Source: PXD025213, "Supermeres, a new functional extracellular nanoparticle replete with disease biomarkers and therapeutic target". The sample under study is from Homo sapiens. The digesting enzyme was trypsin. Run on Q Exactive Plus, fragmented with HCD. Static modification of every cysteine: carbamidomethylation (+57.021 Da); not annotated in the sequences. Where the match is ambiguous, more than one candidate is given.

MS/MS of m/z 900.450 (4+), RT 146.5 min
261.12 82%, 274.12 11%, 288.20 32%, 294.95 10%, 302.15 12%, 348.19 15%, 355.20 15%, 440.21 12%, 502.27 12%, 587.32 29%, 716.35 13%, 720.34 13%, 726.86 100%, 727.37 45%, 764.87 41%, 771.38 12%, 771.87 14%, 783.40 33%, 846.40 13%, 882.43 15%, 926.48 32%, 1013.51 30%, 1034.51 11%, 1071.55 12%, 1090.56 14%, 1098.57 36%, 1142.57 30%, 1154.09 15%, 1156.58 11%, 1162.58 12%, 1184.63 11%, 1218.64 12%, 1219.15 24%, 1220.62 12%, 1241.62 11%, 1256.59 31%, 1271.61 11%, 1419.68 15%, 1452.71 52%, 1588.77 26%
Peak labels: y_3 +HAK 355.20, y_8 926.48, y_10 +DT 1142.57, y_11 +E 1271.61, y_14 +GLF 1588.77, b_19 2+ 1034.51
Match: FQSSAVM(ox)ALQEAREAYLVGLFEDTNLCAIHAK
Confidence: 60%
Measured neutral mass: 3597.771 Da